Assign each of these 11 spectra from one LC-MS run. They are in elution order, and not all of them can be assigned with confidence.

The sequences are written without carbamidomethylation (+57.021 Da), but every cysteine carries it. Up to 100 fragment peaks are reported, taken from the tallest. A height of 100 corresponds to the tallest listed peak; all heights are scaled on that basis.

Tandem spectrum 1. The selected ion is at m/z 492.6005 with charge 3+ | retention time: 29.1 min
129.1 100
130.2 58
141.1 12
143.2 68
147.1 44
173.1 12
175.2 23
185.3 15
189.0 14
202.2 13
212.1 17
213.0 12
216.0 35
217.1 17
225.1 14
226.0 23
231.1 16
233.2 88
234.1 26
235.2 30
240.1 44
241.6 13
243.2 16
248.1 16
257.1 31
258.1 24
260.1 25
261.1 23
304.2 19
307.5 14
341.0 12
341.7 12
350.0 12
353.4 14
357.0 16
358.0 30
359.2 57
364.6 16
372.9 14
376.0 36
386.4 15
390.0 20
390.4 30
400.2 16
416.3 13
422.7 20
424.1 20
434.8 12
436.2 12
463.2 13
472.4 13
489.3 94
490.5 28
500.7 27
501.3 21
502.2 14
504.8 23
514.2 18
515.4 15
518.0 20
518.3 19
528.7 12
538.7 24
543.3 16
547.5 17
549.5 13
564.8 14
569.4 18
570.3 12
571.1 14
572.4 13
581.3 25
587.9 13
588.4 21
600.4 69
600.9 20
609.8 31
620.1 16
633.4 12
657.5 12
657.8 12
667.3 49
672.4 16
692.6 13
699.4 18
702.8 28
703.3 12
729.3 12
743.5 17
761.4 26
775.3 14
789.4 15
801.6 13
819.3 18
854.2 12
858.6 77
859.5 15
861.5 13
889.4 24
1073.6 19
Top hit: AADGSSKGTQQLALK at M+1 (confidence 0.90)
Share of listed intensity explained: 26% | Bonds covered: 10 of 14 | Taxon: Chlamydomonas reinhardtii | Measured neutral mass: 1474.780 Da (M+1 peak)
Peak labels:
129.1,y1-H2O
489.3,b6
858.6,y8
143.2,b2
667.3,y13++
147.1,y1
240.1,b3-H2O
609.8,y12++
260.1,y2
1073.6,y10
859.5,y8 isotope
775.3,b9
801.6,y7
572.4,y5

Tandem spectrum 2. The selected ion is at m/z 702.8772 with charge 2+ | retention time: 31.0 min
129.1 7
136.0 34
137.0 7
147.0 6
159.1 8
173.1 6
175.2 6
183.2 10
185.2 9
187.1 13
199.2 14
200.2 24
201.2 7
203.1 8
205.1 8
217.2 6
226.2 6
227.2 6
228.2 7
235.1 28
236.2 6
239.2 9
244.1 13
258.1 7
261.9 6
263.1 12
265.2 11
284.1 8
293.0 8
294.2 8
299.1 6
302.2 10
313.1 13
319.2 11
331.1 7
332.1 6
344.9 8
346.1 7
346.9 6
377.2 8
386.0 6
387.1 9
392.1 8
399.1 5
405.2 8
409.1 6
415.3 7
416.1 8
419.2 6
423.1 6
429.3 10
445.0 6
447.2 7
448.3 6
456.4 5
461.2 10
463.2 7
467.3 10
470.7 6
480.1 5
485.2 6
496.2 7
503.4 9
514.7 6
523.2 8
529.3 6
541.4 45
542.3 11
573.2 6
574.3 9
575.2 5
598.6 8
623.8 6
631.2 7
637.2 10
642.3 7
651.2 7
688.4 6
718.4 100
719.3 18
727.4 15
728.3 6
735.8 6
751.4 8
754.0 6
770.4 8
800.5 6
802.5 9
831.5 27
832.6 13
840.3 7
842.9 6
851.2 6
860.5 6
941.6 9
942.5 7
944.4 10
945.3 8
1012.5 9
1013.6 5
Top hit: VYEATLADPLSPK at M+1 (confidence 0.99)
Share of listed intensity explained: 24% | Bonds covered: 8 of 12 | Taxon: Chlamydomonas reinhardtii | Measured neutral mass: 1403.740 Da (M+1 peak)
Peak labels:
541.4,y5
136.0,imm(Y)
235.1,a2
727.4,y7
244.1,y2
313.1,y3-H2O
263.1,b2
542.3,y5 isotope
1012.5,y10
941.6,y9
392.1,b3
463.2,b4
129.1,y1-H2O
331.1,y3
226.2,y2-H2O
147.0,y1
728.3,y7 isotope
1013.6,y10 isotope

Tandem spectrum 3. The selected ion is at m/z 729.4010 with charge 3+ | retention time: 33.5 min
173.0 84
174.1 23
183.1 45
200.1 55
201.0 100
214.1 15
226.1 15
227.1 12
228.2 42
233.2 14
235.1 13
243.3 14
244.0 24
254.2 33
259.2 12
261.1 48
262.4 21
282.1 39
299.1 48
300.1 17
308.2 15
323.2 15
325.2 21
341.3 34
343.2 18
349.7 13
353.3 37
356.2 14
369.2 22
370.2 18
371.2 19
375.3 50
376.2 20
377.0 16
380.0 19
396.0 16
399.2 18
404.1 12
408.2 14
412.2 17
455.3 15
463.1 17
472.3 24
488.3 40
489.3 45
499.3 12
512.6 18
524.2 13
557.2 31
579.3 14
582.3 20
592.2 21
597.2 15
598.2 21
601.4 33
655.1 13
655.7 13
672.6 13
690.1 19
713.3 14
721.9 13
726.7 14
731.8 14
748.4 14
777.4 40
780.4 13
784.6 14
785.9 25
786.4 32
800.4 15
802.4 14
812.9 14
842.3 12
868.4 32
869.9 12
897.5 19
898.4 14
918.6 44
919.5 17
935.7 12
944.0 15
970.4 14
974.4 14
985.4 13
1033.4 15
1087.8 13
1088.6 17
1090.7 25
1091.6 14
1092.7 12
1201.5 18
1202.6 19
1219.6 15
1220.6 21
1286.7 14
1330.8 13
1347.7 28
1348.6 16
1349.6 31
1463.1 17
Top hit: EAVAQVQIKEGN[+0.9840]GLFIINNK (confidence 0.98)
Share of listed intensity explained: 34% | Bonds covered: 13 of 19 | Taxon: Chlamydomonas reinhardtii | Measured neutral mass: 2185.181 Da
Peak labels:
201.0,b2
173.0,a2
375.3,y3
261.1,y2
183.1,b2-H2O
918.6,y8
488.3,y4
282.1,b3-H2O
353.3,b4-H2O
601.4,y5
1347.7,y12
1090.7,y10
897.5,b17-H2O++
1202.6,y11-NH3
371.2,b4
343.2,a4
919.5,y8 isotope
1348.6,y12 isotope
944.0,y17++
1219.6,y11
748.4,y6
1091.6,y10 isotope
784.6,b15-H2O++
499.3,b5

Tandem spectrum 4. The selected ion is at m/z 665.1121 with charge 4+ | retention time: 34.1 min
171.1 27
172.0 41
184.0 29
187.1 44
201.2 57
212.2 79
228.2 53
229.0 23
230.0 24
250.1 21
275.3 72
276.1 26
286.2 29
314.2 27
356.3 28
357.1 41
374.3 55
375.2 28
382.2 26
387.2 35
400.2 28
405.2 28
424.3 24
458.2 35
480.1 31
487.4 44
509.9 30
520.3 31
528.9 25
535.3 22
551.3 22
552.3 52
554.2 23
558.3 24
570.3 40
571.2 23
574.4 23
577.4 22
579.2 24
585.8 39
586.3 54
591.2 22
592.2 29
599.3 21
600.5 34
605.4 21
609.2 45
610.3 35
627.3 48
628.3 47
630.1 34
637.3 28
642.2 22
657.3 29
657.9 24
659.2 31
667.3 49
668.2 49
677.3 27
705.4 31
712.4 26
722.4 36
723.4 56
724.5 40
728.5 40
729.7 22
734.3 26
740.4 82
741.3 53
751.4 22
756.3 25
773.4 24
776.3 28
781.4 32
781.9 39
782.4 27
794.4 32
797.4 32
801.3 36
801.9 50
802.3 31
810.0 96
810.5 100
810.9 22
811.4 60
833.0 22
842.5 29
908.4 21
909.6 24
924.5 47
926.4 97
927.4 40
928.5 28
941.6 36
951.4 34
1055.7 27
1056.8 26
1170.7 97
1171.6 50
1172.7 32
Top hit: LGPNSTGIADLGNNYNN[+0.9840]VNKLIVKK (confidence 0.70); alternatively LGPNSTGIADLGNNYN[+0.9840]NVNKLIVKK (confidence 0.20); alternatively LGPNSTGIADLGNNYNNVN[+0.9840]KLIVKK (confidence 0.05)
Measured neutral mass: 2656.419 Da
Peak labels for the leading candidate:
1170.7,y10
926.4,b10
810.0,y14++
740.4,b8
275.3,y2
374.3,y3
552.3,b6-H2O
1171.6,y10 isotope
627.3,b7
487.4,y4
927.4,b10 isotope
570.3,b6
728.5,y6
781.9,y13++
801.3,b16++
722.4,b8-H2O
941.6,y8
600.5,y5
842.5,y7
356.3,y3-H2O
171.1,b2
382.2,b4
712.4,a8
528.9,y9++
729.7,y6 isotope
250.1,b3-H2O
908.4,b10-H2O or b18++

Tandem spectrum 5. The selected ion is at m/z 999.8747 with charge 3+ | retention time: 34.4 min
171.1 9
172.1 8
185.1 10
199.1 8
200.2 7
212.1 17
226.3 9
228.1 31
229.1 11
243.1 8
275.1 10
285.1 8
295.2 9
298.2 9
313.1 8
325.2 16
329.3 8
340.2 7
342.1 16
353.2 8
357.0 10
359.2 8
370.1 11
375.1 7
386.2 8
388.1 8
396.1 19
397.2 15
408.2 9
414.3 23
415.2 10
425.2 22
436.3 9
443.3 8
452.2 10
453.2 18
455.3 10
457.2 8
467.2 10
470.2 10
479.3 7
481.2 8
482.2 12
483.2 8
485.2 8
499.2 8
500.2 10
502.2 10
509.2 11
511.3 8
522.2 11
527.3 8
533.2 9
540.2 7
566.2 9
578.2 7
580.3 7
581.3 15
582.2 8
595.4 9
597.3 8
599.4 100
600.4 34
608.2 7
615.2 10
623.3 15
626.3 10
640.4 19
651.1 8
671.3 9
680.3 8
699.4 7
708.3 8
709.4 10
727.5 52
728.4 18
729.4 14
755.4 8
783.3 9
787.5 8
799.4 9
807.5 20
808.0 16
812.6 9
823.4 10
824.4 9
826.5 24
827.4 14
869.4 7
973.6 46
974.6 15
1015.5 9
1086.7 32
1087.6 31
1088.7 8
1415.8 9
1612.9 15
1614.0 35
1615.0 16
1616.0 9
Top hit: INNQNGSAGNLTTVPTN[+0.9840]TILFVKPNLGAK (confidence 0.95)
Share of listed intensity explained: 42% | Bonds covered: 14 of 28 | Measured neutral mass: 2996.602 Da
Peak labels:
599.4,y6
727.5,y7
973.6,y9
1614.0,y15
600.4,y6 isotope
1086.7,y10
228.1,b2
826.5,y8
807.5,y15++
453.2,b4-NH3
1615.0,y15 isotope
342.1,b3
974.6,y9 isotope
623.3,b6-H2O
827.4,y8 isotope
452.2,b4-H2O
275.1,y3
502.2,y5
470.2,b4
566.2,b5-H2O
799.4,b8
1415.8,y13
651.1,y12++
708.3,y13++
485.2,y5-NH3

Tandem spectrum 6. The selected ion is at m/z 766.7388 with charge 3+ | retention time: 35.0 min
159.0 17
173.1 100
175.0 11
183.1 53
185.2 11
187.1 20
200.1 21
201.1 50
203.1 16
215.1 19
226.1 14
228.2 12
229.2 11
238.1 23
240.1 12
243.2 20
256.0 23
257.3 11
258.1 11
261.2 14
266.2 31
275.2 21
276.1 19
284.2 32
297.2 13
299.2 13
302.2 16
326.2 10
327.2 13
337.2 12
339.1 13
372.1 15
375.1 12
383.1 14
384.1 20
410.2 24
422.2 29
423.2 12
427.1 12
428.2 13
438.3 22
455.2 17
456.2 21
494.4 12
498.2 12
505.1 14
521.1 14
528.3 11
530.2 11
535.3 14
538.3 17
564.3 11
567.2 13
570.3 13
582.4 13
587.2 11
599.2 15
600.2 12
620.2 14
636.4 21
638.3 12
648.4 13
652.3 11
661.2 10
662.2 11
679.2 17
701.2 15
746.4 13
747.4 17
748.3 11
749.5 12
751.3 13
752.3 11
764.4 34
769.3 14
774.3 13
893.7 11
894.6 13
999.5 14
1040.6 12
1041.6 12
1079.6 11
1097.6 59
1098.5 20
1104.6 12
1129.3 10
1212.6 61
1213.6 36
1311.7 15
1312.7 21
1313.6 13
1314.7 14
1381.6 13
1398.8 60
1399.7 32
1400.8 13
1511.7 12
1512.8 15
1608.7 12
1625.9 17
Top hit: VTTATAQNLSVN[+0.9840]GFEQTLFKK (confidence 0.98)
Share of listed intensity explained: 43% | Bonds covered: 14 of 20 | Measured neutral mass: 2297.195 Da
Peak labels:
173.1,a2
1212.6,y10
1398.8,y12
1097.6,y9
183.1,b2-H2O
201.1,b2
1213.6,y10 isotope
764.4,y6
1399.7,y12 isotope
284.2,b3-H2O
422.2,y3
275.2,y2
636.4,y5
456.2,b5-H2O
1098.5,y9 isotope
747.4,y6-NH3 or y13-H2O++
1625.9,y14
302.2,b3
1311.7,y11
535.3,y4
999.5,y18++
746.4,y6-H2O
1511.7,y13
494.4,b10++
1040.6,y8
258.1,y2-NH3
1079.6,y9-H2O

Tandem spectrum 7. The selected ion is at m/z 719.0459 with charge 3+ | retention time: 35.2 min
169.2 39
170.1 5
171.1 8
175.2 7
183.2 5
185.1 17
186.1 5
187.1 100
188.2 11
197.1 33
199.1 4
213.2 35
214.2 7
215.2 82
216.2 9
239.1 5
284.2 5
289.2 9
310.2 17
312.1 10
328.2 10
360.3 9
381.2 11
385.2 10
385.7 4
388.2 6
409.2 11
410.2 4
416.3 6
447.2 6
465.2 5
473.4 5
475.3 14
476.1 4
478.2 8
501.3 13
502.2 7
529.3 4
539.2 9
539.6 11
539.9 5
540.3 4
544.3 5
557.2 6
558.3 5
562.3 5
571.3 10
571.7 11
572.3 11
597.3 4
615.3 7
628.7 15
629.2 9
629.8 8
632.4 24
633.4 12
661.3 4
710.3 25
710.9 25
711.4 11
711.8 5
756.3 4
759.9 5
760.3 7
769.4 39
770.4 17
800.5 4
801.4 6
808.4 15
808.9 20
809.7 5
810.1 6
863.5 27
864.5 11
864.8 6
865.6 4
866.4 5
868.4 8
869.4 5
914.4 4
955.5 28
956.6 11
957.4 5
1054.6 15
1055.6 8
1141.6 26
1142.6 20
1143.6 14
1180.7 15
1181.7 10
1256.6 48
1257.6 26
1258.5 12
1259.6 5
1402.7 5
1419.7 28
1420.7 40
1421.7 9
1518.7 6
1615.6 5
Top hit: TLLPDPVYN[+0.9840]SVSVHMLVNR (confidence 0.95)
Share of listed intensity explained: 58% | Bonds covered: 17 of 18 | Taxon: Chlamydomonas reinhardtii | Measured neutral mass: 2154.116 Da
Peak labels:
187.1,a2
215.2,b2
1256.6,y11
769.4,y6
213.2,b4++
197.1,b2-H2O
1419.7,y12
955.5,y8
1141.6,y10
1257.6,y11 isotope
710.3,y12++
632.4,y5
1142.6,y10 isotope
770.4,y6 isotope
310.2,b3-H2O
628.7,y11++
808.4,y14++
1054.6,y9
501.3,y4
633.4,y5 isotope
956.6,y8 isotope
539.6,y14+++
381.2,y10+++
328.2,b3
571.3,y10++
385.2,y6++
289.2,y2
868.4,y7
1055.6,y9 isotope
615.3,y5-NH3
175.2,y1
388.2,y3
1518.7,y13
759.9,y13++
1402.7,y12-NH3
869.4,y7 isotope
562.3,y10-H2O++
914.4,y16++
540.3,b5

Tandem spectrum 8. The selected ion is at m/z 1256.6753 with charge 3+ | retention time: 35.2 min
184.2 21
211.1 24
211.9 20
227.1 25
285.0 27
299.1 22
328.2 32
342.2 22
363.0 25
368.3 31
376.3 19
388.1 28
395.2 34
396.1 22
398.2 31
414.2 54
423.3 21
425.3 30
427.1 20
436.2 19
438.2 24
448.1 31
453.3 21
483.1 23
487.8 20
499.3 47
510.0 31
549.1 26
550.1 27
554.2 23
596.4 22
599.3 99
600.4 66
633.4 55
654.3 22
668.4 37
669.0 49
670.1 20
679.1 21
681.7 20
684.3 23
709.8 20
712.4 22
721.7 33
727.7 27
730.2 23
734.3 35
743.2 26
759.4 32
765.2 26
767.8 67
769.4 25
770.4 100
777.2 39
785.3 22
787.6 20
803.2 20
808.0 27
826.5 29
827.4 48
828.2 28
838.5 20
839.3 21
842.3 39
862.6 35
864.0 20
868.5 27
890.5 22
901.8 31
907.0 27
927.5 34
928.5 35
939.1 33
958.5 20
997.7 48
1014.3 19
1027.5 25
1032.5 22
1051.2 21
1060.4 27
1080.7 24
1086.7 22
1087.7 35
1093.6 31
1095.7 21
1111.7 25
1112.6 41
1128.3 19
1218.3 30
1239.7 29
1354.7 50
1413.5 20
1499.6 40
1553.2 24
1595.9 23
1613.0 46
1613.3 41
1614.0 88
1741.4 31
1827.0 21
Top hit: GAVGLDTRINNQN[+0.9840]GSAGNLTTVPTNTILFVKPNLGAK at M+1 (confidence 0.80); alternatively GAVGLDTRINN[+0.9840]QNGSAGNLTTVPTNTILFVKPNLGAK at M+1 (confidence 0.10)
Measured neutral mass: 3767.004 Da (M+1 peak)
Peak labels for the leading candidate:
770.4,b8
599.3,y6
1354.7,b13
499.3,b10++
1613.0,y15
1499.6,y29++
927.5,b19++
398.2,b5
1093.6,b11-H2O
826.5,y8
1239.7,b12
388.1,y4
907.0,y17++
1111.7,b11
1595.9,y15-NH3
1086.7,y10
1014.3,y19++

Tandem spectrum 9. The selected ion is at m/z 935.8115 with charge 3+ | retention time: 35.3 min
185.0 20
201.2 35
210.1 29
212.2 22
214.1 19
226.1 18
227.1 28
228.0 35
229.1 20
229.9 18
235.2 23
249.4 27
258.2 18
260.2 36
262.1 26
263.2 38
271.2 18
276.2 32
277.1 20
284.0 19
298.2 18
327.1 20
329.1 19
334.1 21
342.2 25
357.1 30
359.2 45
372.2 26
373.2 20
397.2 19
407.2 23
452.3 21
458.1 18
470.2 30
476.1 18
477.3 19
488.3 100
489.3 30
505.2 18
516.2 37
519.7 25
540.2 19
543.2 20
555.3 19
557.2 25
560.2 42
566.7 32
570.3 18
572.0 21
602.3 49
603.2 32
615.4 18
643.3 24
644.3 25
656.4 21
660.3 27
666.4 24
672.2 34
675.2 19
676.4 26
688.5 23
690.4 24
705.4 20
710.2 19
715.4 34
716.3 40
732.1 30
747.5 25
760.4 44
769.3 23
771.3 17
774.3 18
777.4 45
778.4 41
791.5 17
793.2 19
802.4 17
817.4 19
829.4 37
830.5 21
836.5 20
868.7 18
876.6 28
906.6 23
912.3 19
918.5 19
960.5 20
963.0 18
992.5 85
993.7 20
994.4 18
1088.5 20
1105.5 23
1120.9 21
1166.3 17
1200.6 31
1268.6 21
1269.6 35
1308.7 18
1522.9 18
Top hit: VYKATGTGSIASGDEVYLYINNPMLK at M+1 (confidence 0.90)
Share of listed intensity explained: 24% | Bonds covered: 10 of 25 | Taxon: Chlamydomonas reinhardtii | Measured neutral mass: 2804.413 Da (M+1 peak)
Peak labels:
488.3,y4
992.5,y8
602.3,y5
716.3,y6
263.2,b2
829.4,y7
260.2,y2
470.2,y4-H2O
489.3,y4 isotope
1105.5,y9
235.2,a2
769.3,b16++
830.5,y7 isotope
1268.6,y10
960.5,b10-H2O
1088.5,y9-NH3
993.7,y8 isotope
1308.7,b14

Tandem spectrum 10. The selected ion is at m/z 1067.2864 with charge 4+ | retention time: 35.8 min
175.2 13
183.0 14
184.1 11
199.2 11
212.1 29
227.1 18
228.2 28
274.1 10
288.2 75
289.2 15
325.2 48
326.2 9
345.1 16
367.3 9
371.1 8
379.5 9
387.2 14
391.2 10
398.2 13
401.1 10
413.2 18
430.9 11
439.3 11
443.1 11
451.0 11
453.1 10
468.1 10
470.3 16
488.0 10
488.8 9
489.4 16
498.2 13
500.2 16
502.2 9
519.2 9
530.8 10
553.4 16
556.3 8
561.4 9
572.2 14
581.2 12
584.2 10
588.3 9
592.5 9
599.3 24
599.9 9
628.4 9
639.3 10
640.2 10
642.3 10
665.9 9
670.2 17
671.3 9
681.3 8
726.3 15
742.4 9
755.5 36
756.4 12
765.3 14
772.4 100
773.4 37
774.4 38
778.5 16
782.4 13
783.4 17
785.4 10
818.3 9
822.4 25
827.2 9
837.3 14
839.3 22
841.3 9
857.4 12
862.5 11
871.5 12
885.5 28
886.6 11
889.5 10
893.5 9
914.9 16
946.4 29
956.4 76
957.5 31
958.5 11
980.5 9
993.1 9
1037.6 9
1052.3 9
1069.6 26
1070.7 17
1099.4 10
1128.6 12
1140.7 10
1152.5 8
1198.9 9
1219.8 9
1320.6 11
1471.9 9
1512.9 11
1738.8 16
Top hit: ALCLLSTNTNPSANQNNLPNIYIPEGEGEALAIPNASDIR at M+1 (confidence 0.80)
Measured neutral mass: 4265.116 Da (M+1 peak)
Peak labels:
772.4,y7
956.4,y9
288.2,y2
773.4,y7 isotope
755.5,y7-NH3
957.5,y9 isotope
885.5,y8
1069.6,y10
1070.7,y10 isotope
345.1,b3
1738.8,y17
175.2,y1
756.4,y7-NH3 isotope
886.6,y8 isotope
1512.9,y15
1140.7,y11
561.4,y5

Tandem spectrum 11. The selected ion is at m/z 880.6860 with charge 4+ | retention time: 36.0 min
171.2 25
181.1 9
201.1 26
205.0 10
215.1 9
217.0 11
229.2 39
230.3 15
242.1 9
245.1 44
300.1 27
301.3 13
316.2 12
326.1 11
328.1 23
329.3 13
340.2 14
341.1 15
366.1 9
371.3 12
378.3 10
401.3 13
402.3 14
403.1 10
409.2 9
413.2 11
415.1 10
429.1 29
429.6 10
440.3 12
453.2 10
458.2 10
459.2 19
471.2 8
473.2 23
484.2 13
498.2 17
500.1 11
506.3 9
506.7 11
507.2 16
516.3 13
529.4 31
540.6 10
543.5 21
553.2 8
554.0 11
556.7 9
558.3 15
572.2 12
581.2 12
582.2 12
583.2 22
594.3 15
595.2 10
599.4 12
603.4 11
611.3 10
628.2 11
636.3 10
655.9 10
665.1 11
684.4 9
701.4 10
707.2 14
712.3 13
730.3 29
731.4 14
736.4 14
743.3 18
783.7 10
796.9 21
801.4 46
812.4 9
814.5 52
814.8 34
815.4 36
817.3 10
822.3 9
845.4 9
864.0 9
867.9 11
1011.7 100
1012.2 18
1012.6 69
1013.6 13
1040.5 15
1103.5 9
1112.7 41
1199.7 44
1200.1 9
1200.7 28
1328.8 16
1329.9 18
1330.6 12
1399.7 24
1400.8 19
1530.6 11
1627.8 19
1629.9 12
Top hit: AVAESAVDVESYVDELDVPMAESTPLAAAGEKVR at M+1 (confidence 0.98)
Share of listed intensity explained: 33% | Bonds covered: 18 of 33 | Taxon: Chlamydomonas reinhardtii | Measured neutral mass: 3518.715 Da (M+1 peak)
Peak labels:
1011.7,y10
801.4,y8
1199.7,y12
1112.7,y11
814.8,y16++
529.4,b6
730.3,y7
171.2,b2
1399.7,y14
1627.8,y16
1400.8,y14 isotope
743.3,b8
1328.8,y13
1040.5,b11-H2O
402.3,y3
731.4,y7 isotope
440.3,b5-H2O
371.3,b4
1530.6,y15
665.1,y13++
628.2,b7
458.2,b5
242.1,b3
864.0,y17++

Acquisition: The sample was prepared from Chlamydomonas reinhardtii. Recorded for this sample: material: cells; genotype: expressing Venus-3xFLAG-tagged chloroplast protein; treatment: anti-FLAG affinity purification; medium: TP medium, air bubbling, 150 umol photons m-2 s-1 light; extract: FLAG pull-down eluate, in-gel tryptic digest. Enzymatic digestion was performed using trypsin. Data were collected on Orbitrap Fusion Lumos. Low-resolution MS/MS; allow 0.5 m/z on fragment masses.